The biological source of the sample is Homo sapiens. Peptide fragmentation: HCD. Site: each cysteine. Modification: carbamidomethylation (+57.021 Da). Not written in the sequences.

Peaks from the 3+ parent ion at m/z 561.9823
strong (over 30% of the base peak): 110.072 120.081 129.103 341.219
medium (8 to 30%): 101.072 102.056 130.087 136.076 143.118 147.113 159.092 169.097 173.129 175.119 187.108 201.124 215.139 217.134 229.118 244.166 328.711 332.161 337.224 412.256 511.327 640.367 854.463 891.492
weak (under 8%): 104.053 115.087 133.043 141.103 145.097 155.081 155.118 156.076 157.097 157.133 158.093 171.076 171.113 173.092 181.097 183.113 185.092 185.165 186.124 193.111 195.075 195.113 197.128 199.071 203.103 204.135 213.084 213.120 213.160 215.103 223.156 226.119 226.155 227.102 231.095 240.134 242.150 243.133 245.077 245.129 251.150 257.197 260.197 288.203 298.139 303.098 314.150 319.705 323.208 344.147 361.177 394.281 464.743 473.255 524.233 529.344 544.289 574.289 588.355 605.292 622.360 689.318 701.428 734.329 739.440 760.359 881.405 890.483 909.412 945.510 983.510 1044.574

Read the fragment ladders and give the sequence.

Given a precursor m/z of 561.9823 and a charge of 3+, the neutral mass equals 1682.925 Da.

y series (read from the C-terminus; start 19.018, water plus a proton):
y1 147.113: +128.095 = K
y2 244.166: +97.053 = P
y3 341.219: +97.053 = P
y4 412.256: +71.037 = A
y5 511.327: +99.071 = V
y6 640.367: +129.040 = E
y7 739.440: +99.073 = V
y8 854.463: +115.023 = D
y9 983.510: +129.047 = E
MH+ exceeds the last y ion by 700.42, corresponding to a gap of unknown composition

The b series goes from the N-terminus, and its starting value is a proton (1.007):
b2 257.197: +256.190 = maybe K + K
b(n) 588.355: +331.158 = a gap of unknown composition
b(n) 701.428: +113.073 = L/I
b(n) 945.510: +244.082 = a gap that could be D + E, or M(+15.99) + P
b(n) 1044.574: +99.064 = V

These steps get as far as (256.190 Da)(331.158 Da)LEDVEVAPPK, leaving the gaps open. Any L could be I.

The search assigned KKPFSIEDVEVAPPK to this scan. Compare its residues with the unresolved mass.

- KK: calculated 256.190, observed 256.190
- PFS: calculated 331.153, observed 331.158
Total: 1682.924 Da calculated, 1682.925 Da from the precursor.

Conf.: confident, 99%
Peak labels: 102.056: imm E; 120.081: imm F; 129.103: b2++; 130.087: y1-NH3; 141.103: int(AP-CO); 147.113: y1; 169.097: int(AP); 171.113: y3++; 173.129: int(SI-CO); 183.113: int(SI-H2O); 187.108: int(DV-CO); 195.113: int(PP); 201.124: int(SI); 215.103: int(DV); 215.139: int(IE-CO); 217.134: int(PF-CO); 226.155: y2-H2O; 229.118: int(VE); 243.133: int(IE); 244.166: y2; 245.077: int(ED); 245.129: int(PF); 257.197: b2; 314.150: int(PFS-H2O); 323.208: y3-H2O; 332.161: int(PFS); 337.224: b3-NH3; 341.219: y3; 344.147: int(EDV); 412.256: y4; 464.743: b8-NH3++; 473.255: b8++; 511.327: y5; 574.289: int(PFSIE); 588.355: b5; 622.360: y6-H2O; 640.367: y6; 689.318: int(PFSIED); 701.428: b6; 739.440: y7; 854.463: y8; 945.510: b8; 983.510: y9; 1044.574: b9